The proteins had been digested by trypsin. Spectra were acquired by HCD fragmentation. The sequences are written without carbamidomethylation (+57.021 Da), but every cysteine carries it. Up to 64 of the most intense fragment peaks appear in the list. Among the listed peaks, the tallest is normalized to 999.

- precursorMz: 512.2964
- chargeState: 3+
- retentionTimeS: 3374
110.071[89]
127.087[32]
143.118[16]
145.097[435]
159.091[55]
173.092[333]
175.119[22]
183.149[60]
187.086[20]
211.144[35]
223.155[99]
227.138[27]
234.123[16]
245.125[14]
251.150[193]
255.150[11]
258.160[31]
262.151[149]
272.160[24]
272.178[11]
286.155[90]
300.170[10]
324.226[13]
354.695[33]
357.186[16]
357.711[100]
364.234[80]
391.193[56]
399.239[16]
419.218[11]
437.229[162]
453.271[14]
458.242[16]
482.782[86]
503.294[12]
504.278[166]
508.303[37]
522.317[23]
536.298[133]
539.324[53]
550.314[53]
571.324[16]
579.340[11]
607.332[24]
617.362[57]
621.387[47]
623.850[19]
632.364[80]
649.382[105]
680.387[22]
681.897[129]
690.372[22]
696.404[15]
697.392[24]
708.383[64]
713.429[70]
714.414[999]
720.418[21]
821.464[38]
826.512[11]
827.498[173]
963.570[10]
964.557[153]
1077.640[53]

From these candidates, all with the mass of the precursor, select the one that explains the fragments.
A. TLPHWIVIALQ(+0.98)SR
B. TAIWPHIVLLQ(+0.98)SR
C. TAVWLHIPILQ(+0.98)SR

Answer: C (TAVWLHIPILQ(+0.98)SR).

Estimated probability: 99%
Annotation: 110.071 is imm H | 145.097 is a2 | 159.091 is imm W | 173.092 is b2 | 175.119 is y1 | 183.149 is internal IP-CO | 211.144 is internal IP | 223.155 is internal LH-CO | 245.125 is y2-NH3 | 251.150 is internal LH | 258.160 is internal VW-CO | 262.151 is y2 | 272.160 is b3 | 272.178 is internal WL-CO | 286.155 is internal VW | 300.170 is internal WL | 324.226 is internal IPI | 354.695 is b6²⁺ | 357.711 is y6²⁺ | 364.234 is internal LHI | 391.193 is y3 | 399.239 is internal VWL | 437.229 is internal WLH | 453.271 is internal PILQ(+0.98) | 458.242 is b4 | 482.782 is y8²⁺ | 504.278 is y4 | 536.298 is internal VWLH | 539.324 is y9²⁺ | 550.314 is internal WLHI | 571.324 is b5 | 617.362 is y5 | 623.850 is y10-NH3²⁺ | 632.364 is y10²⁺ | 680.387 is a6 | 681.897 is y11²⁺ | 690.372 is b6-H2O | 696.404 is y6-H2O | 697.392 is y6-NH3 | 708.383 is b6 | 714.414 is y6 | 821.464 is b7 | 827.498 is y7 | 964.557 is y8 | 1077.640 is y9